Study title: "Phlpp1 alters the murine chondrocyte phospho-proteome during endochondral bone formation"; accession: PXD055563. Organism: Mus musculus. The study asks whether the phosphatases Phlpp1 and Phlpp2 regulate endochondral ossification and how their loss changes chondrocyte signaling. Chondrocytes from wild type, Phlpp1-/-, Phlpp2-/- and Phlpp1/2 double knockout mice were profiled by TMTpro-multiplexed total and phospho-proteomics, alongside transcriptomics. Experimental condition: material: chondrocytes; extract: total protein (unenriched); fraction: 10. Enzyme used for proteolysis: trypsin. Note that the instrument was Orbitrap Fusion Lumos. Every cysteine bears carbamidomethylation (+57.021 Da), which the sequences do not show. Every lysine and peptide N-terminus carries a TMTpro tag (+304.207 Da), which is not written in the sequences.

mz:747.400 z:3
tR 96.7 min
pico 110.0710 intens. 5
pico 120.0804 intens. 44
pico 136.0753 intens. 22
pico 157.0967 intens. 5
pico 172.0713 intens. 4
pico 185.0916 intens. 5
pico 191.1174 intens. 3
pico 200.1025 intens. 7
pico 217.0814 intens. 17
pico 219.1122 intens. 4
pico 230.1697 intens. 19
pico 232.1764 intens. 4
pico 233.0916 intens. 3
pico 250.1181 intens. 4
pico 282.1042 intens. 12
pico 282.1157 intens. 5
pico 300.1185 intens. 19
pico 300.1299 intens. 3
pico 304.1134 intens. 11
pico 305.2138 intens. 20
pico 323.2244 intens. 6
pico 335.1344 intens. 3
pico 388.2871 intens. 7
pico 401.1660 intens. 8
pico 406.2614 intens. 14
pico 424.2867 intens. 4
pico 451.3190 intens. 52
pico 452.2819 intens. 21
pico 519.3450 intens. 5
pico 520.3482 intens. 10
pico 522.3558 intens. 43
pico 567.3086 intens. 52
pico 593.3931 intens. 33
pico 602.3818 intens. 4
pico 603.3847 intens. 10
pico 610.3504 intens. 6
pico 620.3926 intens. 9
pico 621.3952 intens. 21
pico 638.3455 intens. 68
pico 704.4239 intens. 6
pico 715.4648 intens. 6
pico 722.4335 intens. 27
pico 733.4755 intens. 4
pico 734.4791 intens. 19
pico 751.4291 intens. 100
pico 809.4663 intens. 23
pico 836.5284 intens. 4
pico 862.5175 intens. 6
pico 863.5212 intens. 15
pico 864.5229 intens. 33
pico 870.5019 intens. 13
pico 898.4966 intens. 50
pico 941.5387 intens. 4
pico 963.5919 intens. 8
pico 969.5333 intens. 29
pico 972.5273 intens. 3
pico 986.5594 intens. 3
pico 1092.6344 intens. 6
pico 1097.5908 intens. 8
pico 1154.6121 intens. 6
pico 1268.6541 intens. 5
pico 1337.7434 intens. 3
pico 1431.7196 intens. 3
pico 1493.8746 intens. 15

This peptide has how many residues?
Residue count: 15.

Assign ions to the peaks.
* 451.3190 = y1
* 522.3558 = y2
* 593.3931 = y3
* 722.4335 = y4
* 809.4663 = y5
* 972.5273 = y6
* 452.2819 = b1
* 567.3086 = b2
* 638.3455 = b3
* 751.4291 = b4
* 898.4966 = b5
* 969.5333 = b6
* 1097.5908 = b7
* 1154.6121 = b8
* 1268.6541 = b9
* 1431.7196 = b10
* 704.4239 = y4-H2O
* 424.2867 = a1
* 610.3504 = a3
* 870.5019 = a5
* 941.5387 = a6
* 172.0713 = GN internal
* 191.1174 = FA-CO internal
* 200.1025 = AQ internal
* 217.0814 = SE internal
* 219.1122 = FA internal
* 300.1299 = QGN internal
* 335.1344 = GNY internal
* 120.0804 = Imm-F
* 136.0753 = Imm-Y
* 305.2138 = intact tag

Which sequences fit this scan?
FN(+0.98)ALFAQGNYSEAAK
ID confidence: secure